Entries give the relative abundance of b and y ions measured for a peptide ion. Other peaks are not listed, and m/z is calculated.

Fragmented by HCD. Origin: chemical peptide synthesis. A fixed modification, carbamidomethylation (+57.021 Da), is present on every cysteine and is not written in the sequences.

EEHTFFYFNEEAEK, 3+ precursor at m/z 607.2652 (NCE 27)
147.113 12 y1
347.193 16 y3
360.164 5 y6++
396.172 4 b6++
433.698 18 y7++
476.235 18 y4
497.199 5 b4
515.230 4 y8++
605.278 35 y5
608.259 5 b9++
644.267 28 b5
719.321 100 y6
791.336 84 b6
866.389 89 y7
954.399 69 b7
1029.452 18 y8

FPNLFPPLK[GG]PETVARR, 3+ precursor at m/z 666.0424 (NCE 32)
175.119 11 y1
245.128 6 b2
359.171 7 b3
414.738 2 y7++
472.255 12 b4
592.349 2 y9++
619.324 3 b5
640.875 13 y10++
689.402 100 y11++
762.936 36 y12++
819.478 14 y13++
828.469 6 y7
876.499 24 y14++
925.026 4 y15++
1280.743 2 y10

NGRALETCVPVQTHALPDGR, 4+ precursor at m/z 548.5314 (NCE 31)
175.119 2 y1
232.140 36 y2
321.172 4 b6++
371.696 7 b7++
383.204 5 y7++
397.547 12 y11+++
399.210 1 b4
433.728 2 y8++
444.220 22 y4
451.711 3 b8++
497.757 8 y9++
512.294 8 b5
547.291 9 y10++
557.304 11 y5
595.817 100 y11++
628.341 19 y6
641.337 21 b6
645.352 14 y12++
725.367 7 y13++
742.384 13 b7
765.400 14 y7
866.448 14 y8
902.415 21 b8
994.506 7 y9
1001.483 3 b9
1190.628 3 y11

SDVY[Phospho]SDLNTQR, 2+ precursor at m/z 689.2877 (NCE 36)
175.119 27 y1
203.066 35 b2
302.135 20 b3
303.178 10 y2
404.225 19 y3
518.268 33 y4
545.164 12 b4
588.258 4 y9++
631.352 57 y5
746.379 33 y6
747.223 1 b6
833.411 100 y7
1076.441 69 y8
1175.509 7 y9

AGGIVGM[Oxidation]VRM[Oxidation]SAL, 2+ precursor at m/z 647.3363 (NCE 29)
129.066 3 b2
132.102 6 y1
186.087 18 b3
203.139 3 y2
290.171 1 y3
299.171 68 b4
398.240 18 b5
437.206 2 y4
455.261 2 b6
498.254 15 y9++
502.754 2 b10++
546.270 4 b11++
554.796 2 y10++
581.789 4 b12++
583.307 2 y11++
593.308 21 y5
602.297 4 b7
611.818 2 y12++
692.376 12 y6
701.365 4 b8
839.411 10 y7
857.466 3 b9
896.433 100 y8
995.501 72 y9
1004.502 2 b10
1091.534 1 b11
1108.585 1 y10
1162.571 2 b12
1165.607 1 y11

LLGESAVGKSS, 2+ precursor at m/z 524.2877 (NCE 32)
106.050 2 y1
193.082 6 y2
227.175 35 b2
284.197 10 b3
321.177 8 y3
378.198 30 y4
413.239 4 b4
467.746 3 y10++
477.267 16 y5
548.304 10 y6
571.309 2 b6
635.336 26 y7
670.377 2 b7
764.378 6 y8
821.400 100 y9
934.484 18 y10

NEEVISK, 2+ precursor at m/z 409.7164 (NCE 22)
147.113 19 y1
234.145 49 y2
244.093 35 b2
347.229 36 y3
352.695 3 y6++
373.135 9 b3
446.297 50 y4
472.204 6 b4
575.340 100 y5
704.383 30 y6